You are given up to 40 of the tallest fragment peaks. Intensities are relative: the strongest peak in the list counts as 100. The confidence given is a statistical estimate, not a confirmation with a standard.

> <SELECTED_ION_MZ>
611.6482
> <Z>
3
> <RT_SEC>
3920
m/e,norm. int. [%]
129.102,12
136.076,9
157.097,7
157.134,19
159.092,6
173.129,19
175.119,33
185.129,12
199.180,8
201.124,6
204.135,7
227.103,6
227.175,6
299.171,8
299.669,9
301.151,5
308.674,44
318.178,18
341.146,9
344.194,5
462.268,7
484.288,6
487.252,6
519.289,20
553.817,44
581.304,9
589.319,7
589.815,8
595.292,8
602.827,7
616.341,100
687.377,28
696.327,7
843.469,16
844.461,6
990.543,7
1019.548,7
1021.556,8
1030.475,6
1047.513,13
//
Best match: AINPENGFFGVAPGTSVR [0.99]
Modified residues: none
Elemental formula: C82H125N23O25
Precursor error: +0.6 ppm
Explained intensity: 62%
Cleavages seen: 10 of 17
Protein's organism: Bos taurus
Annotation:
129.102  internal GV-28
157.097  internal GV
157.134  a2
175.119  y1
185.129  b2
227.103  internal PE
299.171  b3
299.669  y6-18^2
308.674  y6^2
341.146  internal NPE
344.194  y7^2
462.268  y4
519.289  y5
616.341  y6
687.377  y7
696.327  b7
843.469  y9
990.543  y10

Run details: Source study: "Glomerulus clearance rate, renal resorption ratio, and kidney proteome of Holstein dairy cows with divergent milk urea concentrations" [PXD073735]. Species: Bos taurus. Digestion enzyme: trypsin. MS/MS acquired on Q Exactive HF.